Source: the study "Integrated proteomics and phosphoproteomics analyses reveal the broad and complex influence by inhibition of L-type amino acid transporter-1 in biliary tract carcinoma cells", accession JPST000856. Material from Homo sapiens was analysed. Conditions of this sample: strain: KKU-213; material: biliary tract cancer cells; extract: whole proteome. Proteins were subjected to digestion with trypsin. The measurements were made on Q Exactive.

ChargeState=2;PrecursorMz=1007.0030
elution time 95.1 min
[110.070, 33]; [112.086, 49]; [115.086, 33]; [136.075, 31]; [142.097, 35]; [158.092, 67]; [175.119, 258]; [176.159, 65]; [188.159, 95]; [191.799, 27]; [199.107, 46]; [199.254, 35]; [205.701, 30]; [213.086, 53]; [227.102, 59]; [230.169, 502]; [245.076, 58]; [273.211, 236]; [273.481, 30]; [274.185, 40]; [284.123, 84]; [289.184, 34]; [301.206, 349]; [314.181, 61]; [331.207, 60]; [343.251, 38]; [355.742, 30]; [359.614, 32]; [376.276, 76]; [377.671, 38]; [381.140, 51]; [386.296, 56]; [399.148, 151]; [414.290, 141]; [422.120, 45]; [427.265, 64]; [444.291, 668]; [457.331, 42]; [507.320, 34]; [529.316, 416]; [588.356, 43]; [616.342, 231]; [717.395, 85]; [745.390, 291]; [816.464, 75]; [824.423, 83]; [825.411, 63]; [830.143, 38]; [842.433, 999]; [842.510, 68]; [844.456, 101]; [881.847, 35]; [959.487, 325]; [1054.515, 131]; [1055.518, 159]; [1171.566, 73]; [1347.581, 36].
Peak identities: 175.119 -> y1 +R | 274.185 -> y2 +V | 331.207 -> y3 +G | 444.291 -> y4 +L | 842.433 -> y8 | 1054.515 -> y10 +PD | 301.206 -> b1 +[TMT6plex]-A | 414.290 -> b2 +L | 529.316 -> b3 +D | 616.342 -> b4 +S | 745.390 -> b5 +E | 844.456 -> b6 +V | 959.487 -> b7 +D | 1171.566 -> b9 +PD | 158.092 -> y1-NH3 | 314.181 -> y3-NH3 | 427.265 -> y4-NH3 | 824.423 -> y8-H2O | 825.411 -> y8-NH3 | 273.211 -> a1 | 386.296 -> a2 | 588.356 -> a4 | 717.395 -> a5 | 816.464 -> a6 | 199.107 -> internal-PE-CO | 213.086 -> internal-DP | 227.102 -> internal-PE | 284.123 -> internal-PEG | 399.148 -> internal-DPEG | 112.086 -> imm(R-NH3) | 230.169 -> cleaved tag | 1055.518 -> y10+i
Candidate: [TMT6plex]-ALDSEVDPDPEGDLGVR, 99%
Mass error: +0.7 ppm
Bond coverage: 12 of 16
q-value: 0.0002
Observed mass: 2011.991 Da
Residues the ladder does not order: P8-D9, P10-D13